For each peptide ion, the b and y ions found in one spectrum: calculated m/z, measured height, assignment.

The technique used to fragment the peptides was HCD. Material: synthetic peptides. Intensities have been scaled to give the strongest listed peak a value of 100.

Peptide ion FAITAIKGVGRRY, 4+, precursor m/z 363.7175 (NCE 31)
	219.113 : 4 b2
	340.542 : 3 y9+++
	354.201 : 8 y6++
	374.224 : 10 y10+++
	411.919 : 2 y11+++
	418.248 : 19 y7++
	474.791 : 17 y8++
	510.309 : 35 y9++
	560.833 : 100 y10++
	617.366 : 4 b6
	707.395 : 2 y6

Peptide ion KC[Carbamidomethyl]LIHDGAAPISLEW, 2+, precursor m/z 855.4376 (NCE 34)
	205.097 : 39 y1
	289.133 : 5 b2
	334.140 : 8 y2
	402.217 : 5 b3
	412.708 : 5 b7++
	447.224 : 3 y3
	448.226 : 21 b8++
	483.745 : 66 b9++
	515.301 : 11 b4
	532.271 : 43 b10++
	534.256 : 2 y4
	588.813 : 15 b11++
	632.329 : 25 b12++
	652.360 : 15 b5
	688.871 : 5 b13++
	744.393 : 9 y6
	753.393 : 4 b14++
	767.387 : 19 b6
	815.430 : 2 y7
	824.408 : 6 b7
	886.467 : 3 y8
	895.445 : 27 b8
	966.483 : 100 b9
	1063.535 : 4 b10
	1176.619 : 13 b11
	1195.574 : 2 y11
	1263.651 : 5 b12
	1376.735 : 4 b13
	1505.778 : 2 b14

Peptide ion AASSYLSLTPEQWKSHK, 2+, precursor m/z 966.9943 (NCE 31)
	143.081 : 7 b2
	147.113 : 7 y1
	230.114 : 9 b3
	284.172 : 7 y2
	317.146 : 9 b4
	371.204 : 19 y3
	480.209 : 17 b5
	499.299 : 15 y4
	520.270 : 6 y8++
	593.293 : 6 b6
	680.325 : 5 b7
	685.378 : 18 y5
	793.409 : 5 b8
	813.437 : 9 y6
	894.457 : 11 b9
	895.957 : 8 y15++
	942.479 : 6 y7
	1039.532 : 100 y8
	1140.580 : 58 y9
	1253.664 : 26 y10
	1340.696 : 59 y11
	1453.780 : 21 y12

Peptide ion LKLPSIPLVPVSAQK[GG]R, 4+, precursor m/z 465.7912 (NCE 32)
	175.119 : 7 y1
	242.186 : 10 b2
	270.181 : 8 b5++
	300.507 : 2 y7+++
	308.680 : 4 y4++
	326.723 : 1 b6++
	352.196 : 7 y5++
	355.270 : 11 b3
	375.250 : 5 b7++
	403.575 : 5 y10+++
	417.257 : 13 y2
	450.257 : 53 y7++
	452.323 : 2 b4
	499.791 : 13 y8++
	539.355 : 33 b5
	545.315 : 24 y3
	604.859 : 7 y10++
	616.353 : 23 y4
	652.439 : 20 b6
	703.385 : 74 y5
	749.492 : 3 b7
	802.453 : 16 y6
	862.576 : 10 b8
	899.506 : 100 y7
	998.574 : 10 y8

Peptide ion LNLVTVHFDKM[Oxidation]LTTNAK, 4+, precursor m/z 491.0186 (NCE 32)
	147.113 : 30 y1
	218.150 : 9 y2
	228.134 : 73 b2
	324.190 : 5 y6++
	332.193 : 5 y3
	341.218 : 9 b3
	397.707 : 5 y7++
	433.241 : 20 y4
	441.224 : 20 y11+++
	461.755 : 11 y8++
	474.247 : 9 y12+++
	507.929 : 30 y13+++
	519.268 : 7 y9++
	520.282 : 2 b9++
	534.288 : 34 y5
	540.952 : 23 y14+++
	578.647 : 23 y15+++
	581.975 : 5 b15+++
	592.803 : 20 y10++
	605.654 : 5 b16+++
	616.661 : 7 y16+++
	647.372 : 30 y6
	661.332 : 68 y11++
	710.866 : 14 y12++
	714.389 : 14 b12++
	761.390 : 100 y13++
	794.408 : 11 y7
	810.924 : 52 y14++
	872.459 : 9 b15++
	922.503 : 2 y8
	924.488 : 2 y16++
	1037.530 : 9 y9
	1184.598 : 9 y10